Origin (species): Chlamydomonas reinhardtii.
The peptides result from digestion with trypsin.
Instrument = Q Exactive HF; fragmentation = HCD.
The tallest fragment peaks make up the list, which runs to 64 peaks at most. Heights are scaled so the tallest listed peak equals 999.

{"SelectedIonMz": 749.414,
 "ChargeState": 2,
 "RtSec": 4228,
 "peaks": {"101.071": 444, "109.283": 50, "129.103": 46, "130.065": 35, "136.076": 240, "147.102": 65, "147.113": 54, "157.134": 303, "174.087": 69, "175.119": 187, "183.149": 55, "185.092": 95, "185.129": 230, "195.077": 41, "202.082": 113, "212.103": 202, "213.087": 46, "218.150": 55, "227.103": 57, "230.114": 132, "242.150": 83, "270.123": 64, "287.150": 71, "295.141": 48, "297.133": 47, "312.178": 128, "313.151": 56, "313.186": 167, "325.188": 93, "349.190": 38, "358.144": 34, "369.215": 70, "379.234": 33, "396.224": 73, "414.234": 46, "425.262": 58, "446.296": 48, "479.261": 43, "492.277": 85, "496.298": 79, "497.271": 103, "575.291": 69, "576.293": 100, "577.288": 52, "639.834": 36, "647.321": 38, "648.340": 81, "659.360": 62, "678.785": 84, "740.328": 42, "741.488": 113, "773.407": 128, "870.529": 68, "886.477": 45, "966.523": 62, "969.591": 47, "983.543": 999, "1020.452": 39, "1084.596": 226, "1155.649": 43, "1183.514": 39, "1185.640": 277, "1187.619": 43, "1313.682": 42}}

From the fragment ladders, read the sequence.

Taking the precursor at m/z 749.414 with its charge of 2+, we get a neutral mass of 1496.813 Da.

y ions read from the C-terminal end; the starting point is water plus a proton (19.018):
y1 175.119: +156.101 = R
y2 312.178: +137.059 = H
y3 425.262: +113.084 = L/I
y4 496.298: +71.036 = A
y5 659.360: +163.062 = Y
y6 773.407: +114.047 = N
y8 983.543: +210.136 = maybe L/I + P; order not shown
y9 1084.596: +101.053 = T
y10 1185.640: +101.044 = T
y11 1313.682: +128.042 = Q
Remaining mass between the last y ion and MH+: 184.14 = maybe A + L/I; order not shown

Reading from the N-terminal end, the b series starts at a proton (1.007):
b2 185.129: +184.122 = maybe A + L/I; order not shown
b3 313.186: +128.057 = Q
b4 414.234: +101.048 = T

Combined: <gap 184.122>QTT<gap 210.136>NYALHR. These steps give only the mass of each gap. L stands for leucine or isoleucine, which have the same mass.

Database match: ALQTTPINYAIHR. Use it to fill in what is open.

184.122 = AL (calculated 184.121)
210.136 = PI (calculated 210.137)
The peptide's calculated mass is 1496.810 Da.

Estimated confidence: firm, 99%
Fragment ions: y_8 at 983.54, imm. Q at 101.07, a_2 at 157.13, y_10 at 1185.64, imm. Y at 136.08, b_2 at 185.13, y_9 at 1084.60, int(QT-H2O) at 212.10, y_1 at 175.12, b_3 at 313.19, int(QT) at 230.11, y_2 at 312.18, y_6 at 773.41, b_5-H2O at 497.27, int(PIN) at 325.19, y_8²⁺ at 492.28, int(LQ) at 242.15, y_11-H2O²⁺ at 648.34, y_4 at 496.30, b_4-H2O at 396.22, y_8-NH3 at 966.52, y_5 at 659.36, y_3 at 425.26, b_4 at 414.23, y_11 at 1313.68